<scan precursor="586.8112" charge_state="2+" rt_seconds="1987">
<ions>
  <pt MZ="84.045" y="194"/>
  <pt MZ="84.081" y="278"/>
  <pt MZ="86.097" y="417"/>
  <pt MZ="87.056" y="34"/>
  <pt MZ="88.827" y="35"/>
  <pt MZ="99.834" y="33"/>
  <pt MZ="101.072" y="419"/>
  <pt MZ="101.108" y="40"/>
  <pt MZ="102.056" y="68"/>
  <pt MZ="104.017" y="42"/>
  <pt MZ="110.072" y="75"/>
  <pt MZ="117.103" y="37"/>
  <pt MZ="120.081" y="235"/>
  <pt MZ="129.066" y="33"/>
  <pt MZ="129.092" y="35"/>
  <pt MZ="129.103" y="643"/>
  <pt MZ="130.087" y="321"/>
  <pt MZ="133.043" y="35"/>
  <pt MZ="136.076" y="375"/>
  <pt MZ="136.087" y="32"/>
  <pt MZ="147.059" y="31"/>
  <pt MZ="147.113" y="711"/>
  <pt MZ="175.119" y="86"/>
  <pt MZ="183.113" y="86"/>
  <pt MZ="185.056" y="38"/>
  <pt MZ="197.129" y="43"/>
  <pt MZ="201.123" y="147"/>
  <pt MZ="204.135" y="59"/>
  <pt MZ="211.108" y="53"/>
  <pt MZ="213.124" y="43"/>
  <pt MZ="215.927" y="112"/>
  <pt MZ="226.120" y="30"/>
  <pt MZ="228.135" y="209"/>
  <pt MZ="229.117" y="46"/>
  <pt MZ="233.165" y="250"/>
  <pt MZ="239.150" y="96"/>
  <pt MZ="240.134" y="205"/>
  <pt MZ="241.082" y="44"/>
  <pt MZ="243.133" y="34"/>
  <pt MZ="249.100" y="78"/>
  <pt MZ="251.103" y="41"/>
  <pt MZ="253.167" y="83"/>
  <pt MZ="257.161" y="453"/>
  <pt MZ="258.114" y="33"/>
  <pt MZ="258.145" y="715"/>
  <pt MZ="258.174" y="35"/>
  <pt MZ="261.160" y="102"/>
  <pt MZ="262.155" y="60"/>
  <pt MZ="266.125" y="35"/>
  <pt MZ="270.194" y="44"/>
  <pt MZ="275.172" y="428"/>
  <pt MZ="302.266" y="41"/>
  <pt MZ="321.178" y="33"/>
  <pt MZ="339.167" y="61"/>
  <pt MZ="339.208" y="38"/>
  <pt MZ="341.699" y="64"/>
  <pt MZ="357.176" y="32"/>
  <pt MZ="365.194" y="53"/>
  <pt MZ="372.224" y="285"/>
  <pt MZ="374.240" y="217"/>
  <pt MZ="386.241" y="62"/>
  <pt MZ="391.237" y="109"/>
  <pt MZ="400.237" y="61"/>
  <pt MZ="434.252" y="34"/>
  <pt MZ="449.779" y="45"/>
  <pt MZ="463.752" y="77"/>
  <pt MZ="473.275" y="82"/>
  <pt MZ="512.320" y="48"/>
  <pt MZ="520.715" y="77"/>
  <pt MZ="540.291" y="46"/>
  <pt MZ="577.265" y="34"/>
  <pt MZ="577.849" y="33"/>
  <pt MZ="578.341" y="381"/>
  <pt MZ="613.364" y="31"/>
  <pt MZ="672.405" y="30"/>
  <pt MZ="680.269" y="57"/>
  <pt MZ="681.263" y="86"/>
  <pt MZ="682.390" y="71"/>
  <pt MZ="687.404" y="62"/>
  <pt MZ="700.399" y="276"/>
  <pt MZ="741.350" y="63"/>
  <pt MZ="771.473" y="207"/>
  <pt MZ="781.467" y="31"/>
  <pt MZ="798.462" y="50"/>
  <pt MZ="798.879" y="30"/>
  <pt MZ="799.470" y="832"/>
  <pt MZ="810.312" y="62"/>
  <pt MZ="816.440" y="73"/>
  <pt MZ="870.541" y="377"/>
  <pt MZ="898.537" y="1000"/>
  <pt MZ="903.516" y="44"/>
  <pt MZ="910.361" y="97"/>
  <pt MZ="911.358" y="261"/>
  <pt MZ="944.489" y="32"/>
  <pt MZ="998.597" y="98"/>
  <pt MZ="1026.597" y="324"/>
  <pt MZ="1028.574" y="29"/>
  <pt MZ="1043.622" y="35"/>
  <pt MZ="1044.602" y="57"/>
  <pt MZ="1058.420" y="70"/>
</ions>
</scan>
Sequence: EVQETLTPAGK (firm)
Monoisotopic mass: 1171.6085 Da
Error: -0.5 ppm
Matched intensity: 42%
Bond coverage: 8 of 10
Order taken from the database: E1-V2, T5-L6
Matched peaks: imm E-H2O (84.045); imm K-NH3 (84.081); imm L/I (86.097); imm Q (101.072); imm K (101.108); a1 (102.056); y1-H2O (129.103); y1-NH3 (130.087); y1 (147.113); a2 (201.123); y2 (204.135); b2-H2O (211.108); internal-PAG (226.120); y5-H2O(2+) (228.135); b2 (229.117); y3-H2O (257.161); y3-NH3 (258.145); y3 (275.172); b3-H2O (339.167); b3 (357.176); y4 (372.224); y9-H2O(2+) (463.752); y5 (473.275); y7 (687.404); y8 (816.440); y9 (944.489)
Likely co-fragmented peptide: IRELTSVVQK (2+, m/z 586.85): b2 (270.194); y3 (374.240); b4 (512.320); b5 (613.364); b6 (700.399); b7 (799.470); b8 (898.537); y8 (903.516); b9 (1026.597)

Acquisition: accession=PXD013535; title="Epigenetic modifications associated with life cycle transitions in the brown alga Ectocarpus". Sample organism: Ectocarpus siliculosus. Sample conditions: strain: Ec32; material: histones from isolated nuclei; extract: acid-extracted histones, SDS-PAGE gel band, protease digest. Proteolysis: trypsin. The mass spectrometer used was Q Exactive HF-X, with HCD as the fragmentation method.